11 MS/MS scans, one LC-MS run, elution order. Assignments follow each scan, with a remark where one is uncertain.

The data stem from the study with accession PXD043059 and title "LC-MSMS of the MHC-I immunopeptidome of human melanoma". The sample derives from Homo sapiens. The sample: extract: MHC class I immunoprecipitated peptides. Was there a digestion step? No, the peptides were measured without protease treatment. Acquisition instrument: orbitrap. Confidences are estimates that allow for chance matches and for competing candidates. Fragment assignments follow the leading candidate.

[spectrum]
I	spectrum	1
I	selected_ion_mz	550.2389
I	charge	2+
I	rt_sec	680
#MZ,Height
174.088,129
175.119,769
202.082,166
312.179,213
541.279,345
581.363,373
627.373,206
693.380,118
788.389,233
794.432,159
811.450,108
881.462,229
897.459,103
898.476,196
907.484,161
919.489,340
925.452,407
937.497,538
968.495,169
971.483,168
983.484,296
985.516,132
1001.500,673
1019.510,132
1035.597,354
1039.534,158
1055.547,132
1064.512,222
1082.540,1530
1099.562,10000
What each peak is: none made
Shortlist: none found
Seems to contain ions of: NSSTEIRHR (2+, m/z 550.28): y1 175.119, b2 202.082, y2 312.179, y4 581.363, b7 788.389, y6 811.450, b8 925.452, y8 985.516

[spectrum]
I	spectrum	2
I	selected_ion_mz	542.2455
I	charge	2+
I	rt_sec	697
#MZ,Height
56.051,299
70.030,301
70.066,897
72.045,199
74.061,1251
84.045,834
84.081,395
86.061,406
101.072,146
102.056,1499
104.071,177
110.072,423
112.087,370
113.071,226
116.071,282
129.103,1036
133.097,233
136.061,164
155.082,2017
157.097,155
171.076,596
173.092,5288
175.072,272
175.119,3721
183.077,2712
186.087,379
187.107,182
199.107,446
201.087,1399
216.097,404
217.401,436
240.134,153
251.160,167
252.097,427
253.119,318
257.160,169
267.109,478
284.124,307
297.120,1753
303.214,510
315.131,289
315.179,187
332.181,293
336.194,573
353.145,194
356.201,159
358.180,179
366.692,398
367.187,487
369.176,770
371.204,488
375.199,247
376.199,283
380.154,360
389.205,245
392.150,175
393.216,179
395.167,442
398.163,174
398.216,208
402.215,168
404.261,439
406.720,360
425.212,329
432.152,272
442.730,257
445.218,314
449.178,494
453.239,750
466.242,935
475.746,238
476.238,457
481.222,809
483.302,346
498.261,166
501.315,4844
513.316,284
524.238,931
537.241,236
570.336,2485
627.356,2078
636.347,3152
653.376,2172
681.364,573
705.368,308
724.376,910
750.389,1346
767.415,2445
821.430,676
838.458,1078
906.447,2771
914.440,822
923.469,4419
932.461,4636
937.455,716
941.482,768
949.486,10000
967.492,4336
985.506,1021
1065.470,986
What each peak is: none made
Shortlist: unidentified

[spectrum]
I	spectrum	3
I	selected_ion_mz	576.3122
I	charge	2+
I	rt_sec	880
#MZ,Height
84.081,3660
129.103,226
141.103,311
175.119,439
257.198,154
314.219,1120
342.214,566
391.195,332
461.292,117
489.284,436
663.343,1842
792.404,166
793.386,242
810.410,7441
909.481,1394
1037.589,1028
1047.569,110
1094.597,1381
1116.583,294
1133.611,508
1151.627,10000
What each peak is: none made
Shortlist: unknown

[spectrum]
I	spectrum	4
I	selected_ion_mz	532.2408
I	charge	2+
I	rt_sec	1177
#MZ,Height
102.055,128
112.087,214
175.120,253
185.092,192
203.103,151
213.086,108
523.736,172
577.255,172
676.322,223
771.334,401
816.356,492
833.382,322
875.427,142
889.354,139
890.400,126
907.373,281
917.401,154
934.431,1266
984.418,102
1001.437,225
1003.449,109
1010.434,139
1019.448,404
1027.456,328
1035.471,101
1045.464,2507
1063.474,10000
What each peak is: none made
Shortlist: none found

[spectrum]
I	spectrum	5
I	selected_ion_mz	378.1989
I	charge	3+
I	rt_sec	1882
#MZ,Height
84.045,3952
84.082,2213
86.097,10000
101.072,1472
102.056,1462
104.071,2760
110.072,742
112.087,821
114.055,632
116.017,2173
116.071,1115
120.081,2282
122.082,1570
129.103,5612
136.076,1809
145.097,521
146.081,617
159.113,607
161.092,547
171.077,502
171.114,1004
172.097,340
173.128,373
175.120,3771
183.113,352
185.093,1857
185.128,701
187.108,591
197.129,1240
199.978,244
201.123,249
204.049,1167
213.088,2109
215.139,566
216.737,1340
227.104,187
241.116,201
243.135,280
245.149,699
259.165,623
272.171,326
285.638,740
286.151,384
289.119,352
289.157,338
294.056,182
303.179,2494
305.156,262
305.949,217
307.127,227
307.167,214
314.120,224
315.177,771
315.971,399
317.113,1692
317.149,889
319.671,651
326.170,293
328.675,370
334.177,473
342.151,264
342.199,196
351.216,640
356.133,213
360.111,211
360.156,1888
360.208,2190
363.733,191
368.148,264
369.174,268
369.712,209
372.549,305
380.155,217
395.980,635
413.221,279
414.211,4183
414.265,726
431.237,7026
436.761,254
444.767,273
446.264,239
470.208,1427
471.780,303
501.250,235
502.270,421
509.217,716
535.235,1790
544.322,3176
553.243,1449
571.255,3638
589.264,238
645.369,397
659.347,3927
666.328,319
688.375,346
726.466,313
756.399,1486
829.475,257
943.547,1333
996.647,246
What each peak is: {"y1": 175.120, "y2": 303.179, "y3": 431.237, "y4": 544.322, "y5": 659.347, "b5": 589.264, "y2-NH3": 286.151, "y3-NH3": 414.211, "b5-H2O": 571.255, "Imm-E-H2O": 84.045, "Imm-K-NH3": 84.082, "Imm-L/I": 86.097, "Imm-Q": 101.072, "Imm-E": 102.056, "Imm-R-NH3": 112.087}
Shortlist:
* KLECDLQQR: 0.85
Protein match: Coiled-coil domain-containing protein 77 (CCDC77, Q9BR77)

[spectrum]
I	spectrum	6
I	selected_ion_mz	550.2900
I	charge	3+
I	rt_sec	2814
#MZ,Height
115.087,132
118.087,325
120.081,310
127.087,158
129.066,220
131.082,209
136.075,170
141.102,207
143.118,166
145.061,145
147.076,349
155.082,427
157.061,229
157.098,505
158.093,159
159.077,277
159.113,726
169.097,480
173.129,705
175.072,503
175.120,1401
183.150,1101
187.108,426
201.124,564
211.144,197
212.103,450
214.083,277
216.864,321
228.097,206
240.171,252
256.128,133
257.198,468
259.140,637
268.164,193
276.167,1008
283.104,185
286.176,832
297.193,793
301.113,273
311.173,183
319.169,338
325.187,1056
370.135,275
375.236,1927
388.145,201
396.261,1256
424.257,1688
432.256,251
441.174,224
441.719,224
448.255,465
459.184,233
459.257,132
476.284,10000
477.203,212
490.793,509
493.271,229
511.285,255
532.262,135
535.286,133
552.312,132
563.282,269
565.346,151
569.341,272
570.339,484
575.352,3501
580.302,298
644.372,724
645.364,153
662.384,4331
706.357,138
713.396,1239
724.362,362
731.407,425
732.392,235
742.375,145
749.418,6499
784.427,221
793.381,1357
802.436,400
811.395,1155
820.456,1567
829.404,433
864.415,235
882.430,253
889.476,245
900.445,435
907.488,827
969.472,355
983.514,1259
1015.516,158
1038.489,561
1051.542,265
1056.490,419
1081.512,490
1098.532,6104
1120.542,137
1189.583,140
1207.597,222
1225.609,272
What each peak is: none made
Shortlist: no reliable match

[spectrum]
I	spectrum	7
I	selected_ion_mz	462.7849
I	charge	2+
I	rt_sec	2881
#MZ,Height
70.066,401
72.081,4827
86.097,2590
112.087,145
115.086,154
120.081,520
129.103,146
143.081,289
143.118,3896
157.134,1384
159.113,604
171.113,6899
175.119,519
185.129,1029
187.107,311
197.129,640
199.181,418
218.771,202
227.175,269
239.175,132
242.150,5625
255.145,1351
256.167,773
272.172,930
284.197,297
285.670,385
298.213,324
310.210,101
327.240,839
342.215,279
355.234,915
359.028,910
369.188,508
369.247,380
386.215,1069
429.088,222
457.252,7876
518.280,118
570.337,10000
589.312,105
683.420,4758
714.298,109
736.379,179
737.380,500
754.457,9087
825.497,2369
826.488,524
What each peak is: {"y1": 175.119, "y2": 272.172, "y3": 386.215, "y4": 457.252, "y5": 570.337, "y5++": 285.670, "y6": 683.420, "y6++": 342.215, "y7": 754.457, "y8": 825.497, "b2": 171.113, "b3": 242.150, "b4": 355.234, "y2-NH3": 255.145, "y3-NH3": 369.188, "a2": 143.118, "a4": 327.240, "int(AA-CO)": 115.086, "int(AA)": 143.081, "int(AL-CO)": 157.134, "int(AL)": 185.129, "int(LI-CO)": 199.181, "int(LI)": 227.175, "int(AAL)": 256.167, "int(ALI)": 298.213, "int(AALI)": 369.247, "Imm-P": 70.066, "Imm-V": 72.081, "Imm-L/I": 86.097, "Imm-R-NH3": 112.087}
Shortlist:
* VAALIANPR: 0.99
Protein match: Membrane-associated transporter protein (SLC45A2, Q9UMX9)

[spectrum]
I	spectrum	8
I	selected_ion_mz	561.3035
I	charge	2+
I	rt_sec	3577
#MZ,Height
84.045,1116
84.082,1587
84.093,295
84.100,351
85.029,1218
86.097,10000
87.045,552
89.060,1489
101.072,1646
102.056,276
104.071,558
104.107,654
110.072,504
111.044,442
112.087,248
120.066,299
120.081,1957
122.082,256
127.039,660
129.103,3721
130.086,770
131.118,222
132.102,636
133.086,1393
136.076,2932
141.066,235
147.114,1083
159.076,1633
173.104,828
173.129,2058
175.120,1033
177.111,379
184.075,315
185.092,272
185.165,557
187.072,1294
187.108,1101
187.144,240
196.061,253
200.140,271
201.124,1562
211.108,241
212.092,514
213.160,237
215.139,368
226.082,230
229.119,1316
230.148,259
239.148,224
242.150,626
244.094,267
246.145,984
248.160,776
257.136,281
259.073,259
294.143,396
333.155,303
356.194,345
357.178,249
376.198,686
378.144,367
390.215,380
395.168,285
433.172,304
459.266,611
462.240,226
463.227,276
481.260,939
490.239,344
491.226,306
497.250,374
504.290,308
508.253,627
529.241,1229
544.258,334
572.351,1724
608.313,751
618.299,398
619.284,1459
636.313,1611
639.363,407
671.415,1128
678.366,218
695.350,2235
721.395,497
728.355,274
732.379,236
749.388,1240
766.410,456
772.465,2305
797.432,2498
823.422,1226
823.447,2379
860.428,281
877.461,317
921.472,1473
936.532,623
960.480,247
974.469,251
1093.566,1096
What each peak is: {"y1": 175.120, "y4": 459.266, "y5": 572.351, "y6": 671.415, "y7": 772.465, "b2": 187.072, "b4-H2O": 433.172, "a2": 159.076, "Imm-Q-NH3": 84.045, "Imm-L/I": 86.097, "Imm-Q": 101.072, "Imm-R-NH3": 112.087, "Imm-Y": 136.076}
Shortlist:
* DAYTVIQVGR: 0.85
Protein match: Rab11 family-interacting protein 5 (RAB11FIP5, Q9BXF6)

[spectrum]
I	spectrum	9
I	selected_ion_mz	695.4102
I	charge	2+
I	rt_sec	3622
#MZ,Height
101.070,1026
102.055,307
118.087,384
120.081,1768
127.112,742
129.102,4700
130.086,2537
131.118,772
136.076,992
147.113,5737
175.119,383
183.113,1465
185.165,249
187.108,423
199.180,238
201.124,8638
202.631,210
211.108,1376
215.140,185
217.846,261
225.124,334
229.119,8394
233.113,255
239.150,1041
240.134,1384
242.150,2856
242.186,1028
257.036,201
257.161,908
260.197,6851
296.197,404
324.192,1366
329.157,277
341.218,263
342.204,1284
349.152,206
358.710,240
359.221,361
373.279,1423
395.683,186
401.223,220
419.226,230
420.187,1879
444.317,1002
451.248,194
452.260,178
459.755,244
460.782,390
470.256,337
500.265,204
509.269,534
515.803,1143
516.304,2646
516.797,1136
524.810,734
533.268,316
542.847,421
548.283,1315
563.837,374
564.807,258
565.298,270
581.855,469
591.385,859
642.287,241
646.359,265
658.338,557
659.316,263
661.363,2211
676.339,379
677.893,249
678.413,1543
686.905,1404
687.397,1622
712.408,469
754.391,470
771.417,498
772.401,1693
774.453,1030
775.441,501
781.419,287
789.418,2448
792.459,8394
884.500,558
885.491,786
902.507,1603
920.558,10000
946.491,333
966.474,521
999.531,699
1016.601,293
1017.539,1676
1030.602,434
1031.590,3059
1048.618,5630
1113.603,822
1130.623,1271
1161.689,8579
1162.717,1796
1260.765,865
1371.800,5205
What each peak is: none made
Shortlist: no confident match

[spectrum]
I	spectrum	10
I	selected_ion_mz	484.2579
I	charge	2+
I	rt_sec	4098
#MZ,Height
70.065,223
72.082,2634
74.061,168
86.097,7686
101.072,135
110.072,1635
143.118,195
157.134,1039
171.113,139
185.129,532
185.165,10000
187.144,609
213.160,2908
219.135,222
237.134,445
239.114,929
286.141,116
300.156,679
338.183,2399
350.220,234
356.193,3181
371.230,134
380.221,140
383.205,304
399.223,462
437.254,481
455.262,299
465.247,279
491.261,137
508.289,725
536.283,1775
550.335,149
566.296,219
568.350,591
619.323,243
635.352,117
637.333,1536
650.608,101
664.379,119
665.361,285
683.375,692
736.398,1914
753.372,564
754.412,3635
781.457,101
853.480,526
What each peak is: none made
Shortlist: unknown
Seems to contain ions of: LVADLVHTV (2+, m/z 483.79): b2 213.160, y2 219.135, y3 356.193, b4 399.223, y4 455.262, y6 683.375, y7 754.412, y8 853.480

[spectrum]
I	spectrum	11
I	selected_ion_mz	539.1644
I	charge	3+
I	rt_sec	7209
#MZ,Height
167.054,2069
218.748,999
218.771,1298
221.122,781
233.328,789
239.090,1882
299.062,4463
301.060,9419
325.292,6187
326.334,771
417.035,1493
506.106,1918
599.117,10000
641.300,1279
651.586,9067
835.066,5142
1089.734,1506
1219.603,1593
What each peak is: none made
Shortlist: unassigned